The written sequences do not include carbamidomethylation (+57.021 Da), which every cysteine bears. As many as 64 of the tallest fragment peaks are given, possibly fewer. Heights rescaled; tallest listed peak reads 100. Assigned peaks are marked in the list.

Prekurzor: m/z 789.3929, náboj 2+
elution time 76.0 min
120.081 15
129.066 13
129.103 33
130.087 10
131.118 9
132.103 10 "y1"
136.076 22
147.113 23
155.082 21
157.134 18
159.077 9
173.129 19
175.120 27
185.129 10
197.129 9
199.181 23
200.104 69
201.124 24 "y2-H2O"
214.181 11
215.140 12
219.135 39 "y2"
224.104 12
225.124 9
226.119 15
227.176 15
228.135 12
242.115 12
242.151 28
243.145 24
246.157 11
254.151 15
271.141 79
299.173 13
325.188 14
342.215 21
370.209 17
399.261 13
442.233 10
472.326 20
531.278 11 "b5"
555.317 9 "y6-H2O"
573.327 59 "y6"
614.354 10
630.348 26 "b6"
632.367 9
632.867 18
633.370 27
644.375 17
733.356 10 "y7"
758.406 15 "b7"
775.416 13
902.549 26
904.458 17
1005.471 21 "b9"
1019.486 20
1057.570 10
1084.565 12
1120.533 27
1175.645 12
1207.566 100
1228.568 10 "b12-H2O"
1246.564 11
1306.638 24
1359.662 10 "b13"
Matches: {"SKDSLVQSCPGSLSL": "90%"}
PTMs: only the fixed ones
Elemental formula: C65H112N18O25S
Monoisotopic mass: 1576.7767 Da
Error: -3.4 ppm
Share of listed intensity explained: 19%
Backbone bonds with an ion: 7 of 14
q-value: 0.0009
Source protein: Serine/arginine repetitive matrix protein 2 (SRRM2, Q9UQ35)
Protein positions: 1021-1035
Species: Homo sapiens
Neutral mass: 1576.771 Da
Residues the ladder does not order: S1-L5, P10-L13

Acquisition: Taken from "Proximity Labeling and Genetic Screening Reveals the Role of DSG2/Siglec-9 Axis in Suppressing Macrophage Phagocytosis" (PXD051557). Origin (species): Homo sapiens. The sample: strain: A375 melanoma cell line; material: cells; extract: streptavidin enrichment of biotinylated proteins. Digestion protease: trypsin. MS2 spectra: HCD, acquired on Q Exactive.